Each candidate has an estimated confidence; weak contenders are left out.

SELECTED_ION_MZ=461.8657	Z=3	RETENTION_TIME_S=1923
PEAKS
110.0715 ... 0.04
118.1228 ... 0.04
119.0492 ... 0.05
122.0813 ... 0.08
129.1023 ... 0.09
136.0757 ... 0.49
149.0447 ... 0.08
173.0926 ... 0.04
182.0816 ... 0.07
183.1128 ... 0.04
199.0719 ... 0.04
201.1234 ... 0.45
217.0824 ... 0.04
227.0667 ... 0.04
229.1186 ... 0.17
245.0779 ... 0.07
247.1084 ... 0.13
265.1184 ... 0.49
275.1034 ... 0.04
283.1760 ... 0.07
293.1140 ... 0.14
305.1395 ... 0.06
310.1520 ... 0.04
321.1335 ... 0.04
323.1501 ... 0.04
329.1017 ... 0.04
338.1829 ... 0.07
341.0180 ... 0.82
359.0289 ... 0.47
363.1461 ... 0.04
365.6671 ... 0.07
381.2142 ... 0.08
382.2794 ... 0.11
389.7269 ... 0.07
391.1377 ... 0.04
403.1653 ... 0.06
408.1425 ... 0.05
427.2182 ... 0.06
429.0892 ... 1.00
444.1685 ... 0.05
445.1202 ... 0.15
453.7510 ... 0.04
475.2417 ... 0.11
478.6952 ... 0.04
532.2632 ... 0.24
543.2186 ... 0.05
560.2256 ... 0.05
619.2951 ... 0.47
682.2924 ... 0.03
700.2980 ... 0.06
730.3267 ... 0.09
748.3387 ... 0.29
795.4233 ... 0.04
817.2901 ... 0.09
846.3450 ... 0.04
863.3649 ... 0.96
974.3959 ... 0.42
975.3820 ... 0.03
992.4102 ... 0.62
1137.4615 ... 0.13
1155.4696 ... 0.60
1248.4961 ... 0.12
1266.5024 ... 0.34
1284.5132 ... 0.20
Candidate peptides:
  VEYEDESGHRY - 99%
Molecular formula: C59H82N16O23; Precursor error: +1.0 ppm; Explained intensity: 62%; Cleavages seen: 10 of 10; Neutral mass: 1382.575 Da; Order taken from the database: none
Assigned peaks: 863.3649 y7+ | 992.4102 y8+ | 1155.4696 y9+ | 265.1184 internal EY-CO | 136.0757 Y immonium | 619.2951 y5+ | 201.1234 a2+ | 974.3959 y8-H2O+ | 1266.5024 y10-H2O+ | 748.3387 y6+ | 532.2632 y4+ | 1284.5132 y10+ | 229.1186 b2+ | 293.1140 internal EY | 1137.4615 y9-H2O+ | 475.2417 y3+ | 730.3267 y6-H2O+ | 245.0779 internal ED | 182.0816 y1+ | 338.1829 y2+ | 365.6671 y6-H2O++ | 408.1425 internal YED | 110.0715 H immonium | 199.0719 internal ES-H2O | 846.3450 y7-NH3+ | 227.0667 internal ED-H2O | 275.1034 internal EY-H2O | 217.0824 internal ES | 310.1520 y5++ | 975.3820 y8-NH3+

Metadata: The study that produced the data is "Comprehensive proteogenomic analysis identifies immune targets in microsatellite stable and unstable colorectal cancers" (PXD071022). Organism of origin: Homo sapiens. Sample details: material: primary tumor tissue (sigmoid colon); clinical group: colon adenocarcinoma; extract: HLA class I peptides (W6/32 immunoprecipitation). Digestion enzyme: none used. Acquired on Orbitrap Ascend.